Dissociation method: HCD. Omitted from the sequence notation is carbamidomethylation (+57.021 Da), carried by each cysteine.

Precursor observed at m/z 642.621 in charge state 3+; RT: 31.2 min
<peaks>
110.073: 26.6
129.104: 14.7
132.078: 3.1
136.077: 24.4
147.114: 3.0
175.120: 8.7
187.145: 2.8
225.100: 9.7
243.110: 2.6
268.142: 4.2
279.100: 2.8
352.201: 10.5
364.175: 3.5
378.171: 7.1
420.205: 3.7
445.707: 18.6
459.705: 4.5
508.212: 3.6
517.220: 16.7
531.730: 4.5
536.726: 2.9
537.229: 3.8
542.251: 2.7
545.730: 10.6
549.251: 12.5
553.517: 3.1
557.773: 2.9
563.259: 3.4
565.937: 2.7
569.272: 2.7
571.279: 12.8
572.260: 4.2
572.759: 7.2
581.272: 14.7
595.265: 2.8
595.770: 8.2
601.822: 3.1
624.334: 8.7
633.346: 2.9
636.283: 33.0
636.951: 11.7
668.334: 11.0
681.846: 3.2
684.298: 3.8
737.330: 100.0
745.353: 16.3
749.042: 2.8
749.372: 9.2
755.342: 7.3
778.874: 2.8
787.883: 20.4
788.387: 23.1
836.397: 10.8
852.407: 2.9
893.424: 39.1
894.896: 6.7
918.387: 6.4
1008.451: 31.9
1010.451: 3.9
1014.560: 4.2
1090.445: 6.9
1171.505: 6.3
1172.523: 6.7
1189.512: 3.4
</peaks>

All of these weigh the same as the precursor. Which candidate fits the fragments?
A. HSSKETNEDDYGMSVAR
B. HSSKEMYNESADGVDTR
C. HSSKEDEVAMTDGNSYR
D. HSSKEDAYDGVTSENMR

D

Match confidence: very high
Fragment ions:
737.33 → y6
893.42 → y8
636.28 → y5
1008.45 → y9
110.07 → Imm-H
136.08 → Imm-Y
517.22 → b9++
549.25 → y4
636.95 → p-NH3+++
836.40 → y7
545.73 → b10++
225.10 → b2
175.12 → y1
755.34 → b7
378.17 → b7++
1090.45 → b10
894.90 → y16++
1171.51 → y10
459.71 → b8++
684.30 → b6
537.23 → b10-H2O++ iso1
420.21 → y3
508.21 → b9-H2O++
1189.51 → b11
536.73 → b10-H2O++
595.27 → b11++
279.10 → int. YD
569.27 → b5